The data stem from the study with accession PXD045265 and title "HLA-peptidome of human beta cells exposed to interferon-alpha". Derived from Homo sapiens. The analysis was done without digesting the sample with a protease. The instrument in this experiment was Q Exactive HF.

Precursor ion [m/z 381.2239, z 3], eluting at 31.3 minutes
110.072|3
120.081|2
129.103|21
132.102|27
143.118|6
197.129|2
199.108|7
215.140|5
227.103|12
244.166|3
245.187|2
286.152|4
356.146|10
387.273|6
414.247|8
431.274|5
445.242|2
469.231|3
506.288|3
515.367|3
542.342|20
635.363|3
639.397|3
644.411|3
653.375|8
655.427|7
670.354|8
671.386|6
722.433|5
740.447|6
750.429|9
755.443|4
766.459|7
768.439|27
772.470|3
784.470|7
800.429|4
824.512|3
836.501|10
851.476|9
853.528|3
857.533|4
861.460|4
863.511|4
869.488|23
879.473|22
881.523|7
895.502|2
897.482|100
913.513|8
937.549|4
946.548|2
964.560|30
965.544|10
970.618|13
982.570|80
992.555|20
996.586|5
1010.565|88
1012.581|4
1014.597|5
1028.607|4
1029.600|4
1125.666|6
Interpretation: REKKPEELI
Probability: 60%
Other candidates: REKKPEELL (prob. 35%)
Leucine and isoleucine cannot be told apart here.
Peak labels (first sequence): 132.102 y1, 199.108 PE-CO internal, 227.103 PE internal, 245.187 y2, 286.152 b2, 356.146 PEE internal, 414.247 b3, 469.231 PEEL internal, 542.342 b4, 639.397 b5, 740.447 a6, 750.429 b6-H2O, 768.439 b6, 869.488 a7, 879.473 b7-H2O, 897.482 b7, 982.570 a8, 992.555 b8-H2O, 1010.565 b8